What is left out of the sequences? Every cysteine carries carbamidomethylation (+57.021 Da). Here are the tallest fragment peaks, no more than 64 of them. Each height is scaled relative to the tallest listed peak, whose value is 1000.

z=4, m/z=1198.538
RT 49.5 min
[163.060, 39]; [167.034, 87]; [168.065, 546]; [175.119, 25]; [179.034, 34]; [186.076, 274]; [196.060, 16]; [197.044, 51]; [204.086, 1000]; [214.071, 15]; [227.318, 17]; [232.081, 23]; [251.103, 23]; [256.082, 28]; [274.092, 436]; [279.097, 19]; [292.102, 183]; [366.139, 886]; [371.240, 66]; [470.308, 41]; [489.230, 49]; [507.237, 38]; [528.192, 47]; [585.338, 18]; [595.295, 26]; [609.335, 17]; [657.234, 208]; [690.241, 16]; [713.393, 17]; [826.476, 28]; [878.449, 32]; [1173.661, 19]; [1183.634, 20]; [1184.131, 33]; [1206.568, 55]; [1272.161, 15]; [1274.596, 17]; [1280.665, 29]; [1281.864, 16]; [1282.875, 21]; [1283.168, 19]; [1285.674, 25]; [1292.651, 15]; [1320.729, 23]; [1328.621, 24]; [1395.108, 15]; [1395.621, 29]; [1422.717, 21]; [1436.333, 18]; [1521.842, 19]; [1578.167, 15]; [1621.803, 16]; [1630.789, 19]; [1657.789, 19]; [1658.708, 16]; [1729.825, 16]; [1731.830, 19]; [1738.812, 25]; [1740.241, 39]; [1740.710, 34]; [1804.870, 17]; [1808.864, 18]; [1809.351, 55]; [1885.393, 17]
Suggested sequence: not identified
Precursor neutral mass: 4790.123 Da

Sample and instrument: Sample details: material: plasma. Protease for the digest: trypsin. Spectra were acquired by HCD fragmentation.